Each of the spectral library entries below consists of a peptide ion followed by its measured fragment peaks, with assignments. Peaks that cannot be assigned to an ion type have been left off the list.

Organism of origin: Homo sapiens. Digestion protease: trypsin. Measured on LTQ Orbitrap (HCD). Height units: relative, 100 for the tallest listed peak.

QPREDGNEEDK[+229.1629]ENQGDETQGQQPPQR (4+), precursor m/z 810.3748
101.070   5 = a1
175.119   13 = y1
186.087   5 = internal QG
249.146   12 = y4++
400.229   19 = y3
480.256   12 = y4-NH3
497.283   100 = y4
590.941   6 = b13+++
591.276   7 = b13+++ isotope
625.343   16 = y5
690.973   13 = b16+++
691.310   28 = b16+++ isotope
753.399   9 = y6
764.365   16 = b11++
793.393   7 = y7-NH3
805.875   6 = parent-H2O++++
806.118   11 = parent-NH3++++
806.372   19 = parent-NH3++++ isotope
819.884   11 = b12-H2O++
828.885   12 = b12++
885.909   9 = b13++
921.453   8 = y8-NH3
938.480   24 = y8
1035.964   10 = b16++
1039.526   19 = y9
1150.564   5 = y10-H2O
1168.570   12 = y10
1283.595   6 = y11
1340.617   13 = y12
Assignment confidence: 0.99